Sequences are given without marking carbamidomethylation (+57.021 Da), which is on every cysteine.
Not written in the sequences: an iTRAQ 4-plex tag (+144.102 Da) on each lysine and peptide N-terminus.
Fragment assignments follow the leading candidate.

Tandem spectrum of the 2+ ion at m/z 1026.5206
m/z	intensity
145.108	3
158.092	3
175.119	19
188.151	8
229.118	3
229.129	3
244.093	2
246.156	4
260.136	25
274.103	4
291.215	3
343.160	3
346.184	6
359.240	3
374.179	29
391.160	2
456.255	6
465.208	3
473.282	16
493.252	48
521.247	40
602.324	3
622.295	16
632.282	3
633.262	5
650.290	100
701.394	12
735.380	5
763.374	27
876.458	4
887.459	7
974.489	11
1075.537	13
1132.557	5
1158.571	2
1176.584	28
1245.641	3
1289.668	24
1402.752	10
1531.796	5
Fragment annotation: cleaved tag = 145.108; y1-17 = 158.092; y1 = 175.119; internal EV = 229.118; y2-17 = 229.129; internal EN = 244.093; y2 = 246.156; b1 = 260.136; internal SGE = 274.103; internal VEN = 343.160; a2 = 346.184; y3 = 359.240; b2 = 374.179; internal NFE = 391.160; y4-17 = 456.255; y4 = 473.282; a3 = 493.252; b3 = 521.247; y5 = 602.324; a4 = 622.295; b4-18 = 632.282; b4-17 = 633.262; b4 = 650.290; y6 = 701.394; a5 = 735.380; b5 = 763.374; b6 = 876.458; y8 = 887.459; y9 = 974.489; y10 = 1075.537; y11-18 = 1158.571; y11 = 1176.584; y12 = 1289.668; y13 = 1402.752; y14 = 1531.796
Proposed peptide: DNFEIITTSGEVENLAR
Match probability: 99%
Mods: only the fixed ones; Mass error: -1.3 ppm; Intensity explained: 96%; Bond coverage: 15 of 16; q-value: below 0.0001; Taxon: Mus musculus; Observed mass: 2051.027 Da

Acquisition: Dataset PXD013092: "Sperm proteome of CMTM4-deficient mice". organism=Mus musculus. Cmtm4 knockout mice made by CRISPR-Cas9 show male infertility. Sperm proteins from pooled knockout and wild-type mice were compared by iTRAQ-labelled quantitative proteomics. Sample details: material: sperm; itraq mix: Cmtm4 knockout and wild type. Digestion of the proteins employed trypsin. The measurements were made on Q Exactive.